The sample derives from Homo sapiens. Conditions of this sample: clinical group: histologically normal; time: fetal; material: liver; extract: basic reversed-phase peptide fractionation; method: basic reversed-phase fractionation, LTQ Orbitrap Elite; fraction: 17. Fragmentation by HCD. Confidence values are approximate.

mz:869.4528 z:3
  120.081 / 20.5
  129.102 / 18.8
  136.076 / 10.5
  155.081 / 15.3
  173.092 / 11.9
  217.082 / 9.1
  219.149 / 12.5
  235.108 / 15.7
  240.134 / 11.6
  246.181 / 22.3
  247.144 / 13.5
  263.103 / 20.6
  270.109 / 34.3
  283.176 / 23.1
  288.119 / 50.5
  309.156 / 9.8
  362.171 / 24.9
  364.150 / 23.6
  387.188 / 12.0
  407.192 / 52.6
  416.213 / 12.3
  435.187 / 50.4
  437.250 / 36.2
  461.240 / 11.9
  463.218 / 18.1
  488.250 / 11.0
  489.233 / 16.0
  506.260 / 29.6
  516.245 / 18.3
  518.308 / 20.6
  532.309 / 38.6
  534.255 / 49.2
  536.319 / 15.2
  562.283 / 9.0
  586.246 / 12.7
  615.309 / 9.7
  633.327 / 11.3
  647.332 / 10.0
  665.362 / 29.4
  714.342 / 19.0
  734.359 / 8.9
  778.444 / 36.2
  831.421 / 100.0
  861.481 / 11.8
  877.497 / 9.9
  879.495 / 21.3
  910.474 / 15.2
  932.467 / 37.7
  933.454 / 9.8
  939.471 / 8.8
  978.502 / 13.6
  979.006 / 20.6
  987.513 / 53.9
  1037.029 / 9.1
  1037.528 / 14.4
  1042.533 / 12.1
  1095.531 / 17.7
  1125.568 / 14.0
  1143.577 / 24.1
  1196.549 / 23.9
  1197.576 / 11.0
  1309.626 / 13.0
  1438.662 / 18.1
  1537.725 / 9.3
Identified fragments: {"y2": 246.181, "y5": 532.309, "y6": 647.332, "y8": 831.421, "y8^2": 416.213, "y9": 932.467, "y10": 1095.531, "y17^2": 910.474, "y19^2": 987.513, "b2": 173.092, "b3": 288.119, "b4": 435.187, "b5": 534.255, "b6": 633.327, "y19-H2O^2": 978.502, "y19-NH3^2": 979.006, "b2-H2O": 155.081, "b3-H2O": 270.109, "b5-H2O": 516.245, "b6-H2O": 615.309, "a4": 407.192, "a5": 506.260, "TD internal": 217.082, "FV-CO internal": 219.149, "DF-CO internal": 235.108, "FV internal": 247.144, "DF internal": 263.103, "PGK internal": 283.176, "PGPG internal": 309.156, "DFV internal": 362.171, "TDF internal": 364.150, "PGPGK internal": 437.250, "DFVV internal": 461.240, "TDFV internal": 463.218, "PGPGKV internal": 536.319, "PSDGTQ internal": 586.246, "immonium F": 120.081, "immonium Y": 136.076}
Candidate: ATDFVVPGPGKVEITYTPSDGTQKV (almost certain, 99%)
Theoretical neutral mass: 2605.3275 Da | Precursor error: +3.5 ppm | Intensity explained: 70% | Bonds covered: 12 of 24 | Order not shown by the fragments: A1-T2, P7-G8, P9-T15, P18-S19, G21-Q23, K24-V25